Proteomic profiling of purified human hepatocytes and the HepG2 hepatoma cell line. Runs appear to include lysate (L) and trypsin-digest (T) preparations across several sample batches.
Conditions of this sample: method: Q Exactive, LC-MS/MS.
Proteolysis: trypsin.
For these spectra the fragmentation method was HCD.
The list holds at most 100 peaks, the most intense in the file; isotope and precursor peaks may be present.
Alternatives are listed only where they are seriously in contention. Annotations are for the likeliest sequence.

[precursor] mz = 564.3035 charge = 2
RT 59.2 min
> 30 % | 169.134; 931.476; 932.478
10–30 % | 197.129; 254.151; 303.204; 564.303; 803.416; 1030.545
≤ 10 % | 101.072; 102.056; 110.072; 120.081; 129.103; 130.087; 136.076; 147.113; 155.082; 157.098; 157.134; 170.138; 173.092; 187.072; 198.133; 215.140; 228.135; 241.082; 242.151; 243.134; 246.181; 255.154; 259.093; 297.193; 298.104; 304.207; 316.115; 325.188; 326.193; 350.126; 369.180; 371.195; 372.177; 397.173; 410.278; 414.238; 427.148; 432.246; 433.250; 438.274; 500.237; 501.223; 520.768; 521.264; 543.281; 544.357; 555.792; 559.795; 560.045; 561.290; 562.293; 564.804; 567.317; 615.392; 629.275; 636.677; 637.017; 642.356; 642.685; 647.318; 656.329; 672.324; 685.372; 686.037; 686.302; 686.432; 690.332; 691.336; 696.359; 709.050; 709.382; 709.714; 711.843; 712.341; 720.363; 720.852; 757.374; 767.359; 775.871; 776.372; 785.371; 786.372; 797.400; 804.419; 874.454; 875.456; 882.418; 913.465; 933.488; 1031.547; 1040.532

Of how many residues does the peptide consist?
The peptide is 11 residues long.

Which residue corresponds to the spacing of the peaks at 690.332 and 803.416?
For a gap of 113.084, the match is leucine or isoleucine (L/I), with residue mass 113.084.

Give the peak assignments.
- 147.113: y(1)
- 246.181: y(2)
- 303.204: y(3)
- 432.246: y(4)
- 561.290: y(5)
- 690.332: y(6)
- 803.416: y(7)
- 874.454: y(8)
- 931.476: y(9)
- 1030.545: y(10)
- 197.129: b(2)
- 254.151: b(3)
- 325.188: b(4)
- 438.274: b(5)
- 567.317: b(6)
- 696.359: b(7)
- 882.418: b(9)
- 129.103: y(1)-H2O
- 130.087: y(1)-NH3
- 414.238: y(4)-H2O
- 543.281: y(5)-H2O
- 672.324: y(6)-H2O
- 913.465: y(9)-H2O
- 169.134: a(2)
- 297.193: a(4)
- 410.278: a(5)
- 555.792: precursor-NH3++
- 564.303: precursor++
- 157.098: int VG
- 187.072: int EG
- 215.140: int LE-CO
- 228.135: int VGA
- 241.082: int EE-H2O
- 242.151: int GAL
- 243.134: int LE
- 259.093: int EE
- 298.104: int EEG-H2O
- 316.115: int EEG
- 371.195: int GALE
- 372.177: int LEE
- 501.223: int LEEE
- 102.056: immonium E
- 170.138: a(2) iso1
- 198.133: b(2) iso1
- 255.154: b(3) iso1
- 304.207: y(3) iso1
- 326.193: b(4) iso1
- 433.250: y(4) iso1
- 562.293: y(5) iso1
- 564.804: precursor++ iso1
- 691.336: y(6) iso1
- 804.419: y(7) iso1
- 875.456: y(8) iso1
- 932.478: y(9) iso1
- 933.488: y(9) iso2
- 1031.547: y(10) iso1

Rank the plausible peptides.
PVGALEEEGVK
How sure: almost certain

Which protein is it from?
Paralemmin-3 (PALM3, A6NDB9), residues 581 to 591.